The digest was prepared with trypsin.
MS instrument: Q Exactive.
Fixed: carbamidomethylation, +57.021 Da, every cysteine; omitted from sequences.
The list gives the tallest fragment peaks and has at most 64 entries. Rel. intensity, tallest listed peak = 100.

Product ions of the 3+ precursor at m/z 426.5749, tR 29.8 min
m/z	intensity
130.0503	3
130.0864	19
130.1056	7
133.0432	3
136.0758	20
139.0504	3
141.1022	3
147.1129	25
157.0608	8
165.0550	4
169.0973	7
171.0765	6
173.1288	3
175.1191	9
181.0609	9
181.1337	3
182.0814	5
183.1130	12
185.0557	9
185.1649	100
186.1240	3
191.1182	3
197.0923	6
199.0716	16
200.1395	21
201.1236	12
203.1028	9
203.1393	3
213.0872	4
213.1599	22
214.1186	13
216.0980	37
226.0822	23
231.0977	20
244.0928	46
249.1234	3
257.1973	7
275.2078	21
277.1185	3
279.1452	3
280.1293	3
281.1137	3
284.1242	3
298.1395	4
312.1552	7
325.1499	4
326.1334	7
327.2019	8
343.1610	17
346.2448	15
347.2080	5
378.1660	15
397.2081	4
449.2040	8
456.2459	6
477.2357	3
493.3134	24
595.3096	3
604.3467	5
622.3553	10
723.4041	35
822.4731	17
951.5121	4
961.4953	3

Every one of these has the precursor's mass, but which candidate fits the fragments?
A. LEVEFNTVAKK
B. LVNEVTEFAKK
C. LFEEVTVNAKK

Choice B (LVNEVTEFAKK).

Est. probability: 99%
Interpreted peaks:
- y1-NH3, 130.0864
- y1, 147.1129
- int VT-CO, 173.1288
- int VT-H2O, 183.1130
- a2, 185.1649
- int VN-CO, 186.1240
- int AK, 200.1395
- int VT, 201.1236
- int TE-CO, 203.1028
- int TE-H2O, 213.0872
- b2, 213.1599
- int VN, 214.1186
- int NE-CO, 216.0980
- int NE-H2O, 226.0822
- int TE, 231.0977
- int NE, 244.0928
- int EF-CO, 249.1234
- y2-H2O, 257.1973
- y2, 275.2078
- int EF, 277.1185
- int VNE-H2O, 325.1499
- b3, 327.2019
- int VNE, 343.1610
- y3, 346.2448
- int FAK, 347.2080
- int TEF, 378.1660
- int TEFA, 449.2040
- b4, 456.2459
- int VTEF, 477.2357
- y4, 493.3134
- y5-H2O, 604.3467
- y5, 622.3553
- y6, 723.4041
- y7, 822.4731
- y8, 951.5121